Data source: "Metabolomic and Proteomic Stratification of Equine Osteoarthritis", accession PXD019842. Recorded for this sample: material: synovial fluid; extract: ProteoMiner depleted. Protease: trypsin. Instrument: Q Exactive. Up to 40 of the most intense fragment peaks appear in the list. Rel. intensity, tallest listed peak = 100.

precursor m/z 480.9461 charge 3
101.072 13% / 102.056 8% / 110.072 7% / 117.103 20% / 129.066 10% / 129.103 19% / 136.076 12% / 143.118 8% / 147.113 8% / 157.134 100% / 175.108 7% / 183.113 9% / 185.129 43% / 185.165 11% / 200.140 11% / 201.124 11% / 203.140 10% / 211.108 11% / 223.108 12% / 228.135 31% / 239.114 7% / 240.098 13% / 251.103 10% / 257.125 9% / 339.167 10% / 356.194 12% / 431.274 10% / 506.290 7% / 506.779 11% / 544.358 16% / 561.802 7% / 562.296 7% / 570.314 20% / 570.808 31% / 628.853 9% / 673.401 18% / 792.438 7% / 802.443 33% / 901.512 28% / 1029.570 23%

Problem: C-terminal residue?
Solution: Lysine, symbol K.

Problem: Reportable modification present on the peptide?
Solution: No, none to report.

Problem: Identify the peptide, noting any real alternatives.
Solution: ALVQQVEELRQK (almost certain)

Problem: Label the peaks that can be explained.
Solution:
* 157.134 = a2
* 185.129 = b2
* 802.443 = y6
* 570.808 = y9-NH3 2+
* 228.135 = internal VQ
* 901.512 = y7
* 1029.570 = y8
* 570.314 = y9-H2O 2+
* 129.103 = y1-H2O
* 673.401 = y5
* 544.358 = y4
* 101.072 = imm. Q
* 356.194 = internal VQQ
* 506.779 = y8-NH3 2+
* 200.140 = internal VQ-CO
* 431.274 = y3
* 257.125 = internal QQ
* 628.853 = y10 2+
* 102.056 = imm. E
* 147.113 = y1

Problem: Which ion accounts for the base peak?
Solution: m/z 157.134, ion a2, the first 2 residues (AL), charge 1+, minus CO.

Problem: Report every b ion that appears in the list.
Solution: b2.